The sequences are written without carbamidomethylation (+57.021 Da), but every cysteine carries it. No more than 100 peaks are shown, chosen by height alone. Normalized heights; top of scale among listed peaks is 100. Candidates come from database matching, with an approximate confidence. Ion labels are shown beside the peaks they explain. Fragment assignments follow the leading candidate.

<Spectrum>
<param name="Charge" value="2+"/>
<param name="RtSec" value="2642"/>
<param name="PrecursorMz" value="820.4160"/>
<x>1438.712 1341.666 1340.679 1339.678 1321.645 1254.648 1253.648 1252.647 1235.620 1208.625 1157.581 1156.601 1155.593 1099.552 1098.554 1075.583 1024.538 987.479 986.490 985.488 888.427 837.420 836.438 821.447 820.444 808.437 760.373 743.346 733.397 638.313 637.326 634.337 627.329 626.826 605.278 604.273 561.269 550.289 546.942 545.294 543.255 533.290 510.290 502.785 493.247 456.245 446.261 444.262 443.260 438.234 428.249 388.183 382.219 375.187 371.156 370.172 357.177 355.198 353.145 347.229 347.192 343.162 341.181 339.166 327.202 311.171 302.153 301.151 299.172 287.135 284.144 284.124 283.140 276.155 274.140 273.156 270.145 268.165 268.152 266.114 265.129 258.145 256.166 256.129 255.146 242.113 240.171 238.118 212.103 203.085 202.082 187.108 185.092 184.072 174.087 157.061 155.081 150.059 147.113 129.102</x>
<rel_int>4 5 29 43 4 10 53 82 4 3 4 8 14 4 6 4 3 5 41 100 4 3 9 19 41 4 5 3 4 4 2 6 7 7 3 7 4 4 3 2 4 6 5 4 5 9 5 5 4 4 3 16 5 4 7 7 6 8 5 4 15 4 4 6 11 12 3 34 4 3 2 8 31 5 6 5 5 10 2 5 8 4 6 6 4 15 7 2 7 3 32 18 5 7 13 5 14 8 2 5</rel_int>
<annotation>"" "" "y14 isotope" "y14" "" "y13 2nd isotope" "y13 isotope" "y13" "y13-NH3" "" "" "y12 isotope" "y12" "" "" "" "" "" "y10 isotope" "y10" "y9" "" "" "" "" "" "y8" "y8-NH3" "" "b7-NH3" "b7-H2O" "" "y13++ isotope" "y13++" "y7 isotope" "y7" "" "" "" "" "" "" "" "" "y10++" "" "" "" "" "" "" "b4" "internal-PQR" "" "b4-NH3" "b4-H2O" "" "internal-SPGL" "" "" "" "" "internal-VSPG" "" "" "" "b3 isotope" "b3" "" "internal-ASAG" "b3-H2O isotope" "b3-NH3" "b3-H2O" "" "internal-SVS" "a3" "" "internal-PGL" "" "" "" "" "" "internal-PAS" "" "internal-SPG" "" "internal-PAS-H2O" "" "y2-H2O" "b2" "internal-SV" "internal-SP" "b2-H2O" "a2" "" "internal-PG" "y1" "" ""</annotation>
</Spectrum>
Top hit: NSVSPGLPQRPASAGAM - 99%
Chemical formula: C68H114N22O23S
Precursor error: +1.6 ppm
Protein: Myocyte-specific enhancer factor 2D (MEF2D, Q14814)
Residues: 189-205
Protein's organism: Homo sapiens
Observed mass: 1638.817 Da
Residues whose order the peaks leave open: N1-S2, G6-L7, P11-A16

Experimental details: The sample material stems from Homo sapiens. Recorded for this sample: clinical group: histologically normal; time: adult; material: retina; extract: basic reversed-phase peptide fractionation; method: basic reversed-phase fractionation, LTQ Orbitrap Elite; fraction: 03. Tandem mass spectra were obtained by HCD.